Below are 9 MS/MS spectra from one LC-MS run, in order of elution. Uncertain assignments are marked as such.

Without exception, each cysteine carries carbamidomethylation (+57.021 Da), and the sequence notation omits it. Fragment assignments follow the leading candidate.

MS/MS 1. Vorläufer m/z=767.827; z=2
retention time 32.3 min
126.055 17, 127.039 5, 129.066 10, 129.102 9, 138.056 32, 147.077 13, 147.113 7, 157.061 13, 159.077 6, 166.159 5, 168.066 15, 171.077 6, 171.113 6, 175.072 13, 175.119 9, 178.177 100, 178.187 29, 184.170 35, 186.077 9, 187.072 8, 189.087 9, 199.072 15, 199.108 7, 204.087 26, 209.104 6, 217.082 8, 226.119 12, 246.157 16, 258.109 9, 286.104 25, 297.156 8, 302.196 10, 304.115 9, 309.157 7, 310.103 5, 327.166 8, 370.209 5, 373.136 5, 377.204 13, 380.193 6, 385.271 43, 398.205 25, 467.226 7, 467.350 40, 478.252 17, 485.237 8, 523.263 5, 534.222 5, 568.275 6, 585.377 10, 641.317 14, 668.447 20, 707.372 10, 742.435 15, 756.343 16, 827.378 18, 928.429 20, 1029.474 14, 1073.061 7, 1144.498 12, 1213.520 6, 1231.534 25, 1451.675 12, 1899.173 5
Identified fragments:
- 147.113: y1
- 377.204: y3
- 478.252: y4
- 641.317: y5
- 756.343: y6
- 827.378: y7
- 928.429: y8
- 1029.474: y9
- 1144.498: y10
- 1231.534: y11
- 175.072: b2
- 304.115: b3
- 129.102: y1-H2O
- 1213.520: y11-H2O
- 157.061: b2-H2O
- 286.104: b3-H2O
- 373.136: b4-H2O
- 147.077: a2
ID: SSESDTTADYTTEK (prob. 0.99)
Share of listed intensity explained: 27%; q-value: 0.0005; Specificity: one end was not made by the enzyme; Order not shown by the fragments: T12-E13

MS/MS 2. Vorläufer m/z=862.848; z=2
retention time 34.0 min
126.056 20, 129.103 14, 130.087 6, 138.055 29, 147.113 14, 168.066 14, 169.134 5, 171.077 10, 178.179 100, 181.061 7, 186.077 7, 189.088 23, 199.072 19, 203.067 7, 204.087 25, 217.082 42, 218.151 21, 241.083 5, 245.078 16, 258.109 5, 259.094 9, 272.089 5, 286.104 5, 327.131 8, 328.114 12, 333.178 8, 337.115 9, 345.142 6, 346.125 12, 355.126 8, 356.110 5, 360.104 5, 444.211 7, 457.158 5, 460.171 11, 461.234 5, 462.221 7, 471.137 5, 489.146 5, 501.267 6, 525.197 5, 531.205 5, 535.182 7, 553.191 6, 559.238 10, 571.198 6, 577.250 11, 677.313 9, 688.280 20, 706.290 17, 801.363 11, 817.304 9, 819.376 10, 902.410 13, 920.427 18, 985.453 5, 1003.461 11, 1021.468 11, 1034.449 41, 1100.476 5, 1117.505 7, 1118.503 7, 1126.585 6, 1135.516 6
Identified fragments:
- 147.113: y1
- 218.151: y2
- 333.178: y3
- 461.234: y4
- 677.313: y6
- 1034.449: y9
- 217.082: b2
- 346.125: b3
- 129.103: y1-H2O
- 130.087: y1-NH3
- 444.211: y4-NH3
- 559.238: y5-NH3
- 199.072: b2-H2O
- 328.114: b3-H2O
- 189.088: a2
- 327.131: internal TDQ-H2O
- 345.142: internal TDQ
- 460.171: internal TDQN[Deamidated]
ID: SEESEEPMETDQN[Deamidated]AK (prob. 0.98)
Share of listed intensity explained: 34%; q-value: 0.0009; Organism: Mus musculus; Order not shown by the fragments: S1-E2, S4-E6, P7-E9, T10-D11

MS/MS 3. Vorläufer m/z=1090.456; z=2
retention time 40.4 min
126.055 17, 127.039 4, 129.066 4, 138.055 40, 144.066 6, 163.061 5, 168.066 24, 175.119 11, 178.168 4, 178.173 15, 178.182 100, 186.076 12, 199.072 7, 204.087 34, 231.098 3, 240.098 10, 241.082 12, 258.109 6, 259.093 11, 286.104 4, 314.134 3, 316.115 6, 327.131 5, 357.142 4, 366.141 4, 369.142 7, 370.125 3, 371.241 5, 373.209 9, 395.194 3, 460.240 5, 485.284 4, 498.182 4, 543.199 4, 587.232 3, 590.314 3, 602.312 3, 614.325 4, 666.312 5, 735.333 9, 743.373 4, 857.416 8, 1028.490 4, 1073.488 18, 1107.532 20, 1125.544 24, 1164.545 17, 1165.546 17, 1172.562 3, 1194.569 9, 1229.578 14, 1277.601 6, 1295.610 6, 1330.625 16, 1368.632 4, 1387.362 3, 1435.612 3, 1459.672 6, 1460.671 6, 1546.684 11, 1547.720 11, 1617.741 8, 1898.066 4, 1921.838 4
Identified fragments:
- 373.209: y3
- 460.240: y4
- 602.312: y6
- 1028.490: y10
- 1125.544: y11
- 259.093: b2
- 1107.532: y11-H2O
- 1194.569: y12-H3PO4
- 1295.610: y13-H3PO4
- 241.082: b2-H2O
- 370.125: b3-H2O
- 231.098: a2
ID: EEEEGAAATS[Phospho]PPAEEAASPEK (prob. 0.85)
Share of listed intensity explained: 17%; Organism: Mus musculus; Order not shown by the fragments: E3-S10, P12-E15, P19-K21

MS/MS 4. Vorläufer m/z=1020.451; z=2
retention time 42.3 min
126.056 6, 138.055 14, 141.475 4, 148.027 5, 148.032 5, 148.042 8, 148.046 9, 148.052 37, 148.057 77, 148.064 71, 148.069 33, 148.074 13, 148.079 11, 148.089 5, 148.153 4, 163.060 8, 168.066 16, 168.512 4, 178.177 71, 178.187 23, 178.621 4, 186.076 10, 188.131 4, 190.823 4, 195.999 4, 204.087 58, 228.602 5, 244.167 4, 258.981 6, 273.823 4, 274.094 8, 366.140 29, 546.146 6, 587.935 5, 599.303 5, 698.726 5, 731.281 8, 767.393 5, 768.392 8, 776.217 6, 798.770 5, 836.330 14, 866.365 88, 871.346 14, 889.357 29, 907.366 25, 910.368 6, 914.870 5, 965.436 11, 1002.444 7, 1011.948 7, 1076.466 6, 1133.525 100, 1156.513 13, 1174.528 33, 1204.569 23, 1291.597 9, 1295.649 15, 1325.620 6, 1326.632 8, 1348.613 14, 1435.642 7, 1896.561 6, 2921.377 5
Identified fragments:
- 244.167: y2
- 866.365: y8
- 965.436: y9
- 1133.525: y11
- 1204.569: y12
- 1291.597: y13
- 1348.613: y14
- 1435.642: y15
- 836.330: b9
- 907.366: b10
- 1174.528: b13
- 768.392: y8-H3PO4
- 731.281: b8-H2O
- 889.357: b10-H2O
- 1156.513: b13-H2O
- 1011.948: p-NH3 2+
ID: AETSESSGSAPAVPEASAS[Phospho]PK (prob. 0.70); AETSESSGSAPAVPEAS[Phospho]ASPK (prob. 0.20)
The fragments leave the site open.
Organism: Mus musculus

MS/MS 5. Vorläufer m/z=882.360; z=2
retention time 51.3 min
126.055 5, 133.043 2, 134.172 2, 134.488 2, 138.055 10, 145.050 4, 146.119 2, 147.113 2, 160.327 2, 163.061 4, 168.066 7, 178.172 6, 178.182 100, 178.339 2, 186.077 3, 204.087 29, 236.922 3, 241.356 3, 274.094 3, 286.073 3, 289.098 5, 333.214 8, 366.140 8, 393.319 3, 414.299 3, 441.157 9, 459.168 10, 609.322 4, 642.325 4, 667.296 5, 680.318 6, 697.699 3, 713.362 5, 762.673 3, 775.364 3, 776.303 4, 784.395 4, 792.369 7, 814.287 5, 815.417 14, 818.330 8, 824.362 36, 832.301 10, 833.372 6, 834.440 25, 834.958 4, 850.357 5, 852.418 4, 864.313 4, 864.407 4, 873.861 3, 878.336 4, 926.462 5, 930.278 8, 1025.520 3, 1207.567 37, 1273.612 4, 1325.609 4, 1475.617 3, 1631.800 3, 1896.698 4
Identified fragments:
- 147.113: y1
- 333.214: y3
- 609.322: y5
- 834.440: y7
- 1207.567: y10
- 1475.617: y12
- 818.330: y13 2+
- 289.098: b3
- 930.278: b8
- 459.168: b5-H3PO4
- 832.301: b8-H3PO4
- 833.372: p-H3PO4 2+
- 850.357: p-CH4SO 2+
- 133.043: imm. C(cam)
ID: GACST[Phospho]PEM[Oxidation]PQFESVK (prob. 0.60); GACS[Phospho]TPEM[Oxidation]PQFESVK (prob. 0.40)
The fragments leave the site open.
Organism: Mus musculus

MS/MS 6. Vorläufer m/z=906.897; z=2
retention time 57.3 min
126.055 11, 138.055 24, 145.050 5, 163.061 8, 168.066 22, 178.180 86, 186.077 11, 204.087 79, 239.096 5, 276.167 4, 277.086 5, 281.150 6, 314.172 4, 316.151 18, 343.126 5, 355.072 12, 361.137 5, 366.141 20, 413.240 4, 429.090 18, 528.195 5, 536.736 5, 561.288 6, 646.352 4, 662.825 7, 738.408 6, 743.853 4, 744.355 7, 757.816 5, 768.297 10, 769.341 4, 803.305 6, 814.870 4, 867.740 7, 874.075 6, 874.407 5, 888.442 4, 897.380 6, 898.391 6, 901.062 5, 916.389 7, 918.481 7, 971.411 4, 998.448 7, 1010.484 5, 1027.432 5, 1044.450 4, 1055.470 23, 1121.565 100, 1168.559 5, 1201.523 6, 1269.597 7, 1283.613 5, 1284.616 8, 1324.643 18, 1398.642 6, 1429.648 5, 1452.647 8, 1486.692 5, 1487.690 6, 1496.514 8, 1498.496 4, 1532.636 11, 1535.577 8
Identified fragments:
- 281.150: y2
- 769.341: y8
- 1010.484: y10
- 1452.647: y14
- 361.137: b4
- 803.305: b8
- 916.389: b9
- 1044.450: b10
- 1532.636: b16
- 343.126: b4-H2O
- 1027.432: b10-NH3
- 898.391: p-NH3 2+
ID: GSSEPDTEIQSGGGTEVY (prob. 0.75)

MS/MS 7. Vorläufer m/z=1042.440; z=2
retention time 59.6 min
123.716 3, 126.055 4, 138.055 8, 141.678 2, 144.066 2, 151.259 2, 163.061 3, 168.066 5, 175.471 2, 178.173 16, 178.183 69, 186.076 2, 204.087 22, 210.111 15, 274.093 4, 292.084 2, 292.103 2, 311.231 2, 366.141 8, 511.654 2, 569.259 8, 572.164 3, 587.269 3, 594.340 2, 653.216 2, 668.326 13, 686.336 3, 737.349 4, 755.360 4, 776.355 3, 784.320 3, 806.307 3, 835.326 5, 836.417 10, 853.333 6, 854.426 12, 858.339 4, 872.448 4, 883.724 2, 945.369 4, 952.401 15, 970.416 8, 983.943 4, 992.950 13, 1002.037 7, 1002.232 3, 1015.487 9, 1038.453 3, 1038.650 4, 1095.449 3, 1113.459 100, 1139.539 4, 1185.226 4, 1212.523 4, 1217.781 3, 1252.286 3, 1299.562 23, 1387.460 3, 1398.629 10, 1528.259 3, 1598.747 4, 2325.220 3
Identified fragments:
- 858.339: y8
- 945.369: y9
- 1113.459: y11
- 1212.523: y12
- 1299.562: y13
- 1398.629: y14
- 1598.747: y16
- 572.164: b5
- 784.320: b7
- 970.416: b9
- 1015.487: y11-H3PO4
- 1095.449: y11-H2O
- 587.269: b6-H3PO4
- 686.336: b7-H3PO4
- 853.333: b8-H2O
- 952.401: b9-H2O
- 992.950: p-H3PO4 2+
ID: T[Phospho]SSESIVSVPASSTSGS[Phospho]PSR picked at isotope +1 (prob. 0.20); TS[Phospho]SESIVSVPASSTSGS[Phospho]PSR picked at isotope +1 (prob. 0.15); T[Phospho]SSESIVSVPASSTSGSPS[Phospho]R picked at isotope +1 (prob. 0.10); TS[Phospho]SESIVSVPASSTSGSPS[Phospho]R picked at isotope +1 (prob. 0.10)
The fragments leave the site open.

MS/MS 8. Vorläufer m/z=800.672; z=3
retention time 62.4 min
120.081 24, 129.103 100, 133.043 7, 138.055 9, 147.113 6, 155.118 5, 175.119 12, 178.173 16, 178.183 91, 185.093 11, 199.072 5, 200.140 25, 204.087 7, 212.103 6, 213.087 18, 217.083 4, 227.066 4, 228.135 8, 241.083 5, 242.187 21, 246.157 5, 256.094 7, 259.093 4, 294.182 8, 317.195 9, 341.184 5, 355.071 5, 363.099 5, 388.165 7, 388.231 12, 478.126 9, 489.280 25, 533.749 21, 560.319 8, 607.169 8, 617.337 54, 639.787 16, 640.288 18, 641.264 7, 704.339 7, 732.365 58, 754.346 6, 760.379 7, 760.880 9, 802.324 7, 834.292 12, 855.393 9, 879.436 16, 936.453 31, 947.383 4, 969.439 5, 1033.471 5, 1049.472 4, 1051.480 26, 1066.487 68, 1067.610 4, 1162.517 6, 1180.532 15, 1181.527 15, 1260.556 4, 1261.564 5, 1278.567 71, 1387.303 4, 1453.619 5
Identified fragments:
- 175.119: y1
- 246.157: y2
- 317.195: y3
- 388.231: y4
- 489.280: y5
- 560.319: y6
- 617.337: y7
- 732.365: y8
- 879.436: y9
- 936.453: y10
- 1051.480: y11
- 1180.532: y12
- 1453.619: y15
- 228.135: b2
- 388.165: b3
- 834.292: b7
- 947.383: b8
- 1033.471: y11-H2O
- 1162.517: y12-H2O
- 200.140: a2
- 363.099: internal CSD
- 478.126: internal CSDD
- 120.081: imm. F
- 133.043: imm. C(cam)
- 1181.527: y12 isotope
ID: NICSDDELGSEEDGFDGATAAAR (prob. 0.99)
Share of listed intensity explained: 39%; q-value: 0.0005; Specificity: one end was not made by the enzyme; Order not shown by the fragments: N1-I2, S4-E7, G9-E11

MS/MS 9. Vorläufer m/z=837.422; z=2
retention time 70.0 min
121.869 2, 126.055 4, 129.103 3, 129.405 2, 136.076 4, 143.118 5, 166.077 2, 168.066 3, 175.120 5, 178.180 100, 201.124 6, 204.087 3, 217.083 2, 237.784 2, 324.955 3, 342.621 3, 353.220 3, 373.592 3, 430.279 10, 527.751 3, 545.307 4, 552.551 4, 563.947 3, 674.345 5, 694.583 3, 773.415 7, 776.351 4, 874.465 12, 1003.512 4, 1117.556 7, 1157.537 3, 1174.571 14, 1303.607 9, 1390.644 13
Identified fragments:
- 175.120: y1
- 430.279: y4
- 545.307: y5
- 674.345: y6
- 773.415: y7
- 874.465: y8
- 1003.512: y9
- 1117.556: y10
- 1174.571: y11
- 1303.607: y12
- 1390.644: y13
- 1157.537: y11-NH3
- 353.220: b4-H2O
- 143.118: a2
ID: GIISEGNETVEDIAAR (prob. 0.99)
Share of listed intensity explained: 39%; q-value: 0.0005; Specificity: one end was not made by the enzyme; Order not shown by the fragments: G1-I3, I13-A15

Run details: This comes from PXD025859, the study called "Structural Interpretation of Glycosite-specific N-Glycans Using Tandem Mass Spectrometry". Sample details: organism: Mus musculus; material: brain; treatment: fucosidase. Proteolytic enzyme: trypsin. Instrument: Orbitrap Fusion Lumos (fragmentation by HCD).